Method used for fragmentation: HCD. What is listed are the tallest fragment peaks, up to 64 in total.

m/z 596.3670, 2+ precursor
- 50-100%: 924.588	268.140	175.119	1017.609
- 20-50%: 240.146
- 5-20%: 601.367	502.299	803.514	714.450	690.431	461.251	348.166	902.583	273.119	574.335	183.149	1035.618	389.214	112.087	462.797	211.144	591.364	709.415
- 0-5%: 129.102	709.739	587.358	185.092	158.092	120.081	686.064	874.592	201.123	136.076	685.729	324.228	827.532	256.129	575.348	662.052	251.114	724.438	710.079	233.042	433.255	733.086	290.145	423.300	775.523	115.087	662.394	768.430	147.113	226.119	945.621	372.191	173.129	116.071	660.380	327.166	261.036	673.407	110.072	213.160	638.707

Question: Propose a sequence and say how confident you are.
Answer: [-17.0265]-QRPLLVLVDR (prob. 0.99)

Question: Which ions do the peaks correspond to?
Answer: y1+ = 175.119, y2+ = 290.145, y3+ = 389.214, y4+ = 502.299, y5+ = 601.367, y6+ = 714.450, y7+ = 827.532, y8+ = 924.588, y8++ = 462.797, b2+ = 268.140, b5+ = 591.364, b6+ = 690.431, b7+ = 803.514, b8+ = 902.583, b9+ = 1017.609, y1-NH3+ = 158.092, y2-NH3+ = 273.119, y3-NH3+ = 372.191, b2-NH3+ = 251.114, b3-NH3+ = 348.166, b4-NH3+ = 461.251, b5-NH3+ = 574.335, b6-NH3+ = 673.407, a2+ = 240.146, a7+ = 775.523, a8+ = 874.592, p-H2O++ = 587.358, internal PL-CO = 183.149, internal PL = 211.144, internal LV = 213.160, internal PLL = 324.228, internal PLLV = 423.300, imm R-NH3 = 112.087